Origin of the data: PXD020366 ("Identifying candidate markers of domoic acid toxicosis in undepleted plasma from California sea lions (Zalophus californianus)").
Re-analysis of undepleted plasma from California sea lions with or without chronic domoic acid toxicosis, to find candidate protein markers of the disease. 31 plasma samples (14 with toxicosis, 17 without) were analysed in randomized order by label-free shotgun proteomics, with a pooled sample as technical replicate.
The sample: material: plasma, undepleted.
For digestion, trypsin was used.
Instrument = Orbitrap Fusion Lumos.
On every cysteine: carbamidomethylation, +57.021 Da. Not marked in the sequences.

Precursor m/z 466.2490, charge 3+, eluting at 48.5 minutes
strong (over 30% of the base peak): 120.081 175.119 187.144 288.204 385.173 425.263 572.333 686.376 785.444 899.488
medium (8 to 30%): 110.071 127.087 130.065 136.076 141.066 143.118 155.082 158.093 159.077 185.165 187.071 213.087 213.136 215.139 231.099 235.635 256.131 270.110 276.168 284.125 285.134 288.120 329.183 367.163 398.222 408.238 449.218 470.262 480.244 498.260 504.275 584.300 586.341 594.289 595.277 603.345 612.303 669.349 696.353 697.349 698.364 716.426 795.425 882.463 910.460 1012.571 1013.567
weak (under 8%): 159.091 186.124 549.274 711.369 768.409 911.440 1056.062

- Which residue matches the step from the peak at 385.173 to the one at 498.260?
  Peak-to-peak difference 113.087; matches leucine or isoleucine (L/I), residue mass 113.084.

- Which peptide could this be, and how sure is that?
  - PGETLNVNFHLR | near certain, 99%

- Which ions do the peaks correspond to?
  110.071 → immonium H
120.081 → immonium F
127.087 → a2
155.082 → b2
158.093 → y1-NH3
159.077 → int. GE-CO
175.119 → y1
187.071 → int. GE
187.144 → int. TL-CO
213.087 → int. ET-H2O
213.136 → y3²⁺
215.139 → int. TL
231.099 → int. ET
256.131 → a3
270.110 → int. GET-H2O
284.125 → b3
285.134 → int. FH
288.120 → int. GET
288.204 → y2
329.183 → int. TLN
367.163 → b4-H2O
385.173 → b4
398.222 → int. FHL
408.238 → y3-NH3
425.263 → y3
470.262 → a5
480.244 → b5-H2O
498.260 → b5
572.333 → y4
594.289 → b6-H2O
595.277 → b6-NH3
612.303 → b6
669.349 → y5-NH3
686.376 → y5
711.369 → b7
785.444 → y6
882.463 → y7-NH3
899.488 → y7
1012.571 → y8
1013.567 → y8 M+1

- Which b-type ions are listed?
  b2, b3, b4, b5, b6 and b7.

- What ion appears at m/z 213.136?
  You are looking at y3²⁺ at m/z 213.136, which corresponds to the last 3 residues (HLR), charge 2+.

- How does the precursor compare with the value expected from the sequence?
  The theoretical value, m/z 466.2492, yields a relative error of -0.5 ppm.

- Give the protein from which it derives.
  Complement C3 (C3, Q2UVX4, Bos taurus), residues 465 to 476 (other genes whose proteins hold it: 1).